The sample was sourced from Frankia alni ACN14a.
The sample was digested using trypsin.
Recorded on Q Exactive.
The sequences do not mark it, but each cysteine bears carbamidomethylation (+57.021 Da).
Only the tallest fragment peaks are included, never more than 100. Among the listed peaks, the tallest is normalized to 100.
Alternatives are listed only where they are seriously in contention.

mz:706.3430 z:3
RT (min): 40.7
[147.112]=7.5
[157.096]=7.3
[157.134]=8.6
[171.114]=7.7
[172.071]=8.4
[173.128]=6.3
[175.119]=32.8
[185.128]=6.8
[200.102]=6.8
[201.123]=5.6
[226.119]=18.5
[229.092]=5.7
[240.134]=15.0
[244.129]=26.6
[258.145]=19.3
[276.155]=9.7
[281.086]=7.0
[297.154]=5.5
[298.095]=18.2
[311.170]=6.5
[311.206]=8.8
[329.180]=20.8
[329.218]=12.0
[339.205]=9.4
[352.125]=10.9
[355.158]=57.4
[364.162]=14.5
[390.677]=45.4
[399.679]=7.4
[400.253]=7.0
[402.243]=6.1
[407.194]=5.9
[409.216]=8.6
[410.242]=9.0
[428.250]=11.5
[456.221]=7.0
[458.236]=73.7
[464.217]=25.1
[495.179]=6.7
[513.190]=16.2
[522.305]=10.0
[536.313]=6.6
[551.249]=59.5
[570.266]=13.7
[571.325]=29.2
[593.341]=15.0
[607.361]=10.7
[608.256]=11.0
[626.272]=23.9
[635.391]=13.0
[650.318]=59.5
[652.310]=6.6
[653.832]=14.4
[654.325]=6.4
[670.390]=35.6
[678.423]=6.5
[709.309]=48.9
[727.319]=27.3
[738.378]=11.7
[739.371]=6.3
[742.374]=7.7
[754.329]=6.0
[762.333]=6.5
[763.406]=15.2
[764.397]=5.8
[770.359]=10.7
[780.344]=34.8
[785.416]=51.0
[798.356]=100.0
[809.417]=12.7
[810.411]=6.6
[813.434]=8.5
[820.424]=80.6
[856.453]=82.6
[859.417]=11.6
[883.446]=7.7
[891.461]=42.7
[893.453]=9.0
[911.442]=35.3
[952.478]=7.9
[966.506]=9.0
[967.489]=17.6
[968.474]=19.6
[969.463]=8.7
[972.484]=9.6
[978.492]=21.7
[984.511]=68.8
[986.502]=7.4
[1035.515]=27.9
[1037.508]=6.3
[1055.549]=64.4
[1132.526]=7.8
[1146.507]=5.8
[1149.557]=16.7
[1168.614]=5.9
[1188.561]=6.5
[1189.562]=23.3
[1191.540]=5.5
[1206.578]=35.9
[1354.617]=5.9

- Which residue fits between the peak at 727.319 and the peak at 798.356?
  The gap is 71.037, which matches alanine (A), residue mass 71.037.

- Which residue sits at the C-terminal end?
  K (lysine).

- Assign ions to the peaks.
  147.11 [y1 +K]; 276.16 [y2 +E]; 407.19 [y3 +M]; 464.22 [y4 +G]; 551.25 [y5 +S]; 650.32 [y6 +V]; 763.41 [y7 +I]; 820.42 [y8 +G]; 891.46 [y9 +A]; 978.49 [y10 +S]; 1035.52 [y11 +G]; 1149.56 [y12 +N]; 1206.58 [y13 +G]; 298.10 [b2 +HC]; 513.19 [b5 +AGS]; 626.27 [b6 +L]; 727.32 [b7 +T]; 364.16 [b7^2]; 798.36 [b8 +A]; 399.68 [b8^2]; 911.44 [b9 +I]; 456.22 [b9^2]; 570.27 [b12^2 +GNG]; 1354.62 [b15 +SAG]; 258.15 [y2-18]; 1132.53 [y12-17]; 1188.56 [y13-18]; 1189.56 [y13-17]; 495.18 [b5-18]; 608.26 [b6-18]; 709.31 [b7-18]; 355.16 [b7-18^2]; 780.34 [b8-18]; 390.68 [b8-18^2]; 770.36 [a8]; 883.45 [a9]; 157.13 [int. AI-28]; 171.11 [int. IG]; 172.07 [int. GN]; 173.13 [int. SL-28]; 185.13 [int. AI]; 201.12 [int. SL]; 226.12 [int. VSG-18]; 229.09 [int. GNG]; 244.13 [int. VSG]; 329.18 [int. AGSL]

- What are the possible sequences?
  HCAGSLTAIGNGSAGIVSGMEK (99%)

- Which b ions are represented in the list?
  b2, b5, b6, b7, b8, b9, b12 and b15.

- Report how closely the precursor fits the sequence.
  Calculated m/z: 706.3420; error: +1.4 ppm.

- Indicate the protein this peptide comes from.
  Probable acetyl-CoA acetyltransferase (FRAAL3973, Q0RIQ2), residues 85 to 106.